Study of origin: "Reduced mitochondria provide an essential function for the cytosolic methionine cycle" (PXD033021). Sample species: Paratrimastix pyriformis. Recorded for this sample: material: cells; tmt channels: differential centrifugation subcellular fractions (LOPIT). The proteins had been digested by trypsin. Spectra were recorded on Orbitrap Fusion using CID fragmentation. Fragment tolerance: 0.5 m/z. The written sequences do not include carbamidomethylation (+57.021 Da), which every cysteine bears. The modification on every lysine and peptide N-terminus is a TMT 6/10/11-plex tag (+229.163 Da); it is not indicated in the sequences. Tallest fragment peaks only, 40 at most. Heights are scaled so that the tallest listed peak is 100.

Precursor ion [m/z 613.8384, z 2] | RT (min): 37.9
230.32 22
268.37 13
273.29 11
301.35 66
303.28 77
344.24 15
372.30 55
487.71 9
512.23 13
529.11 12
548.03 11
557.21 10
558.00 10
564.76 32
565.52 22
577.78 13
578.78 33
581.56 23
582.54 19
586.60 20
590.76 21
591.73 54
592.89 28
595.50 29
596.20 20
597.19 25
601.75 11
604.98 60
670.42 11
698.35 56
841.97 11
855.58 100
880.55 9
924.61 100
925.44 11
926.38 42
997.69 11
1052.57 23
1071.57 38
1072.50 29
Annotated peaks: y2 303.28 | y4 529.11 | y7 855.58 | y8 926.38 | b1 301.35 | b2 372.30 | b4 597.19 | b5 698.35 | b7 924.61 | b8 1052.57 | y4-NH3 512.23 | a1 273.29 | a2 344.24 | a5 670.42 | precursor-H2O^2+ 604.98 | b7 M+1 925.44
Shortlist: {"AAPQTPEQR": "99%"}
Mods: only the fixed ones
Elemental formula: C49[13C]4H88N15[15N]O17
Calculated mass: 1225.6618 Da
Precursor error: +0.4 ppm
Intensity explained: 58%
Neutral mass: 1225.662 Da